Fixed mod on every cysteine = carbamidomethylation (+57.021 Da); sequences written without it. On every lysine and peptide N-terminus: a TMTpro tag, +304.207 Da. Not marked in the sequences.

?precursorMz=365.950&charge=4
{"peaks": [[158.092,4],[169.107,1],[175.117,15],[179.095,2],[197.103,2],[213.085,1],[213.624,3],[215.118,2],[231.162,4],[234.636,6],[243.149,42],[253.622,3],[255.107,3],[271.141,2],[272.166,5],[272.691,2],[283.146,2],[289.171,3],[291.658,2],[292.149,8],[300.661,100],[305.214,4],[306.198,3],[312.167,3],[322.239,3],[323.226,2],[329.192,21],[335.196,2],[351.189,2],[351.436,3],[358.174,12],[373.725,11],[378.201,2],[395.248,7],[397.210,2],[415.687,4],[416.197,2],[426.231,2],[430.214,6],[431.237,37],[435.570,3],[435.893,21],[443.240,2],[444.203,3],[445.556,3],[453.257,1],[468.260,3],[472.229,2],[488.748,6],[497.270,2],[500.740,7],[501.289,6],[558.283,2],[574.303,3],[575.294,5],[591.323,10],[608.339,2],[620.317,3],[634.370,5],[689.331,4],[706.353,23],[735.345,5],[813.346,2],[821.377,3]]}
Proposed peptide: RGLDDDRGPR
Estimated confidence: 0.99
Modifications: only the fixed ones | Chemical formula: C53[13C]7H102N20[15N]2O20 | Matched intensity: 65% | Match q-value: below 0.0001 | Source protein: Eukaryotic translation initiation factor 3 subunit A (EIF3A, Q14152) | Protein's organism: Homo sapiens | Order not fixed by the main ion series: none
Peak assignments: y1-NH3 158.092; y1 175.117; b1^2+ 231.162; y4-NH3^2+ 234.636; y4^2+ 243.149; y2 272.166; y5-H2O^2+ 291.658; y5-NH3^2+ 292.149; y5^2+ 300.661; tag ion 305.214; y3-NH3 312.167; y3 329.192; y6^2+ 358.174; b4^2+ 373.725; b7^3+ 378.201; b8^3+ 397.210; y7^2+ 415.687; b5^2+ 431.237; y4-NH3 468.260; y8^2+ 472.229; b6^2+ 488.748; y9^2+ 500.740; b7-NH3^2+ 558.283; y7-NH3 813.346

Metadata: Species in the dataset: Homo sapiens and Bos taurus. The digest was prepared with trypsin. Spectra from Orbitrap Ascend, fragmentation method HCD.